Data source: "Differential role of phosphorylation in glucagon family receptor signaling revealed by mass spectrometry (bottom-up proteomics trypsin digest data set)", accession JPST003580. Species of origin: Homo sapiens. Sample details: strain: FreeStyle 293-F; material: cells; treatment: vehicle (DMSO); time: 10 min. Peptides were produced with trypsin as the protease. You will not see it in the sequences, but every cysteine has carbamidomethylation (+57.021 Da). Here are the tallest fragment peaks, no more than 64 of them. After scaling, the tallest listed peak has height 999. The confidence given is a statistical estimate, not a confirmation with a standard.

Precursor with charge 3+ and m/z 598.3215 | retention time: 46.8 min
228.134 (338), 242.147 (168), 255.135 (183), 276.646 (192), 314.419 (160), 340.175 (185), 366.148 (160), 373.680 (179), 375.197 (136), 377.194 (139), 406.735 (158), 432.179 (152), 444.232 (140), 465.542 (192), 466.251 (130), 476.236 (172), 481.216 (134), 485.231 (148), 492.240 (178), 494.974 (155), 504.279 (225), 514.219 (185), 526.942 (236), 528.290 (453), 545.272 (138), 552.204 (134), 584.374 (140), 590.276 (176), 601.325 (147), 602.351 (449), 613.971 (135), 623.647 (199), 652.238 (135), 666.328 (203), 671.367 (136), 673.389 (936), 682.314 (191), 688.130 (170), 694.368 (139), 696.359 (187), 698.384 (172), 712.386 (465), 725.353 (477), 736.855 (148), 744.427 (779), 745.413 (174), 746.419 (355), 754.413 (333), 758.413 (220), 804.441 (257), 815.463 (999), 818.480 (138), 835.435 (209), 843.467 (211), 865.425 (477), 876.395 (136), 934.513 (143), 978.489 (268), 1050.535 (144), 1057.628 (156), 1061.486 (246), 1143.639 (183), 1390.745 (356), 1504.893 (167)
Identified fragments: 602.351 = y(5); 673.389 = y(6) +A; 744.427 = y(7) +A; 815.463 = y(8) +A; 1143.639 = y(11) +SQL; 754.413 = y(14)++ +VQH; 865.425 = b(8); 1390.745 = y(13)-H2O; 745.413 = y(14)-H2O++; 481.216 = int. QHSQ
Top hit: DAVVQHSQLAAAVENLK
How sure: 90%
Other candidates: nothing close
PTMs: none; Formula: C77H129N23O26; Theoretical neutral mass: 1791.9479 Da; Intensity explained: 31%; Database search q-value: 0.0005; Source protein: Exocyst complex component 3 (EXOC3, O60645); Location: 101-117; Order not fixed by the main ion series: D1-V3, V4-H6, S7-Q8, V13-K17